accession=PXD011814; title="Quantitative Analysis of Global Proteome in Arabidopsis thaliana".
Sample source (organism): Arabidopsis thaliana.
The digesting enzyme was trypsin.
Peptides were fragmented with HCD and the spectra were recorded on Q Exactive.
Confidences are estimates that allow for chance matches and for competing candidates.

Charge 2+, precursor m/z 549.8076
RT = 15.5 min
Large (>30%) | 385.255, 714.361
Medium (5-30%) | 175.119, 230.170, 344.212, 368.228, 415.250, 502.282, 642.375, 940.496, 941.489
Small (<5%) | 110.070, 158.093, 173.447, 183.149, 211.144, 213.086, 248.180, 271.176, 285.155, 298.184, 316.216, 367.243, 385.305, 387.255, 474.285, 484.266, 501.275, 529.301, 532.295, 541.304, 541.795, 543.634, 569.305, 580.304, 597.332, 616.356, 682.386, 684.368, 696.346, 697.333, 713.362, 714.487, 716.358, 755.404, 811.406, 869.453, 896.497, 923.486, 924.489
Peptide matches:
#1 [TMT6plex]-NASPDPLR (very high, 99%)
Theoretical neutral mass: 1097.6032 Da; Error: -2.3 ppm; Share of listed intensity explained: 84%; Bond coverage: 6 of 7; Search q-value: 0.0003
Peak annotations: [(175.119, "y1"), (385.255, "y3"), (597.332, "y5"), (684.368, "y6"), (755.404, "y7"), (344.212, "b1"), (415.250, "b2"), (502.282, "b3"), (714.361, "b5"), (811.406, "b6"), (924.489, "b7"), (158.093, "y1-17"), (271.176, "y2-17"), (367.243, "y3-18"), (368.228, "y3-17"), (580.304, "y5-17"), (484.266, "b3-18"), (696.346, "b5-18"), (697.333, "b5-17"), (316.216, "a1"), (387.255, "a2"), (474.285, "a3"), (896.497, "a7"), (183.149, "int PL-28"), (211.144, "int PL"), (213.086, "int PD"), (230.170, "cleaved tag")]